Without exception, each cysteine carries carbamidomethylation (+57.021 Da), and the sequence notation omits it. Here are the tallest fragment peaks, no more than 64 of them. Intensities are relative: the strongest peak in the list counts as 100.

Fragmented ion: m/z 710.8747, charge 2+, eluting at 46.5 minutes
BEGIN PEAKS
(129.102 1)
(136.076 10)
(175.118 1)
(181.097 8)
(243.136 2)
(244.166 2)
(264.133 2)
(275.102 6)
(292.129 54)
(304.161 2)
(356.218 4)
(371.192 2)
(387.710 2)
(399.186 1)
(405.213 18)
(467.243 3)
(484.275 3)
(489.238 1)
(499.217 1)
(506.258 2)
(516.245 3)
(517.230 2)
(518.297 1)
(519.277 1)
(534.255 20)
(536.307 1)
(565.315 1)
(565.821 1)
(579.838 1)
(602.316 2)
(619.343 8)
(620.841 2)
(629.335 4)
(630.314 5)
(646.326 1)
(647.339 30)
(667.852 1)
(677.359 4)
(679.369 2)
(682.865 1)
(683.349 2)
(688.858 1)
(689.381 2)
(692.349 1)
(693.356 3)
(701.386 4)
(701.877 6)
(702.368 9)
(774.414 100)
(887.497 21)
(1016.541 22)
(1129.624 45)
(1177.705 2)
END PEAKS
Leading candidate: YQLELPPLYER, 0.99
Chemical formula: C67H101N15O19
Bond coverage: 7 of 10
Order not fixed by the main ion series: Y1-Q2, P7-Y9
Interpreted peaks: 136.076 (imm Y), 175.118 (y1), 264.133 (a2), 275.102 (b2-NH3), 292.129 (b2), 304.161 (y2), 356.218 (internal-LEL), 371.192 (internal-QLE), 387.710 (y6++), 405.213 (b3), 484.275 (internal-QLEL), 506.258 (a4), 516.245 (b4-H2O), 517.230 (b4-NH3), 534.255 (b4), 565.315 (y9++), 565.821 (y9++ 13C), 619.343 (a5), 630.314 (b5-NH3), 647.339 (b5), 677.359 (y5), 701.877 (prec-H2O++), 702.368 (prec-NH3++), 774.414 (y6), 887.497 (y7), 1016.541 (y8), 1129.624 (y9)

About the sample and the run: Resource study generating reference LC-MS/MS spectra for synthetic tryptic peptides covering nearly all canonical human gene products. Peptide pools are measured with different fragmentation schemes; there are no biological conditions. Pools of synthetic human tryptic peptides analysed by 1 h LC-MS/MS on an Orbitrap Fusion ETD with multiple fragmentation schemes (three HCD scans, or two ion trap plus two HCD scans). Sample conditions: run type: standard. Method used for fragmentation: HCD. The sample consists of synthetic peptides.